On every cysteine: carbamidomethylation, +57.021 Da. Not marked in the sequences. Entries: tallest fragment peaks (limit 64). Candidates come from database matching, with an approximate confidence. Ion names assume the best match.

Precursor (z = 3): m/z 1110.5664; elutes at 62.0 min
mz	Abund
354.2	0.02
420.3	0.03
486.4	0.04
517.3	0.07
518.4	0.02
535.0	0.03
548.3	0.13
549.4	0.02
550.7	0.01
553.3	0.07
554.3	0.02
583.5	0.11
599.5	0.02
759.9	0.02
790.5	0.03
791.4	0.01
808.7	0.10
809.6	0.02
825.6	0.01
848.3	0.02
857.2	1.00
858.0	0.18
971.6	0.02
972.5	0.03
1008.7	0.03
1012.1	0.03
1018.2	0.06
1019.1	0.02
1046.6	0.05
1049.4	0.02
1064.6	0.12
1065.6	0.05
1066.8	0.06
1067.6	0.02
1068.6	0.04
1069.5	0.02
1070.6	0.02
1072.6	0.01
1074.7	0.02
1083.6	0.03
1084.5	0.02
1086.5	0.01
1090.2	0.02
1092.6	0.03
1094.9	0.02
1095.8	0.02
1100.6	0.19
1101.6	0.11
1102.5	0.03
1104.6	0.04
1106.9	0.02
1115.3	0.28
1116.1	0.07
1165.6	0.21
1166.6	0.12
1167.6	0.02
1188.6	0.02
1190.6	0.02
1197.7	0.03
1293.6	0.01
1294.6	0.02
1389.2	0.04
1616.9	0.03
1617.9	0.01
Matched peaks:
- y(16)^2, 857.2
- y(21)^2, 1115.3
- y(11), 1165.6
- b(10), 1100.6
- y(11) 13C, 1166.6
- y(11)^2, 583.5
- b(10) 13C, 1101.6
- y(15)^2, 808.7
- b(5), 553.3
- y(20)^2, 1066.8
- y(19)^2, 1018.2
- y(9)^2, 486.4
- y(10), 1068.6
- b(10)-NH3, 1083.6
- b(15), 1616.9
- b(9), 972.5
- b(11), 1197.7
- y(10)^2, 535.0
- y(10) 13C, 1069.5
- b(10)-NH3 13C, 1084.5
- b(5) 13C, 554.3
- b(15) 13C, 1617.9
Call: APQQQPPPQQPPPPQPPPQQPPPPPSYSPAR as its M+1 isotope
Confidence in the match: 35%
Runners-up: APQQQPPPQQPPPPQ(+0.98)PPPQQPPPPPSYSPAR 35%; APQQQPPPQQ(+0.98)PPPPQPPPQQPPPPPSYSPAR 10%; another sequence or form 20%
Observed mass: 3328.677 Da (M+1 peak)

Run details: Derived from Homo sapiens. Protease: trypsin. Acquisition: HCD on Orbitrap Fusion Lumos. Expect fragment mass errors of up to 0.5 m/z.